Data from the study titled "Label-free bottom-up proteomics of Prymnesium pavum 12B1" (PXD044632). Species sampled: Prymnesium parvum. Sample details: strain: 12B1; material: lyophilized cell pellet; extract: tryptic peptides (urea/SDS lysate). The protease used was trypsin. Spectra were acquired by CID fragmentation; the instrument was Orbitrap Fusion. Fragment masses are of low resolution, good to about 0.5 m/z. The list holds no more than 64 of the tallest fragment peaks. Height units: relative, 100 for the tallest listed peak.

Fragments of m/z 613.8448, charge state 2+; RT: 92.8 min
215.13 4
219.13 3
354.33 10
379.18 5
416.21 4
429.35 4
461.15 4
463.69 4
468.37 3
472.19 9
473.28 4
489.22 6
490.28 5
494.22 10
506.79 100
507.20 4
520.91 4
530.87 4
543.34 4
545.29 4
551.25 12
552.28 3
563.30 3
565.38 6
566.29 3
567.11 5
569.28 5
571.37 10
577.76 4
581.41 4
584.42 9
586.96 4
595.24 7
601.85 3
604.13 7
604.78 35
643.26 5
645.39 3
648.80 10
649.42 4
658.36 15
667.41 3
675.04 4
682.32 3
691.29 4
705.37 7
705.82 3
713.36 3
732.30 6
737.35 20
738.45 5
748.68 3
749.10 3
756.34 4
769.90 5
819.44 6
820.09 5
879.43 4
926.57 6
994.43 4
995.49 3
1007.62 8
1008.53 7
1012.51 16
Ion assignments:
y4 416.21
y5 +E 545.29
y6 +L 658.36
y9 +PAW 1012.51
y9++ 506.79
b2 +LT 215.13
b5 +PAW 569.28
b6 +L 682.32
b5-H2O 551.25
precursor-H2O++ 604.78
b5-H2O isotope 552.28
Top hit: LTPAWLEVAAR [90%]
Mods: none; Elemental formula: C57H91N15O15; Error: -5.6 ppm; Matched intensity: 42%; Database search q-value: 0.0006; From protein: Thioredoxin domain-containing protein (AB1Y20_018118, A0AB34JR06); Neutral mass: 1225.675 Da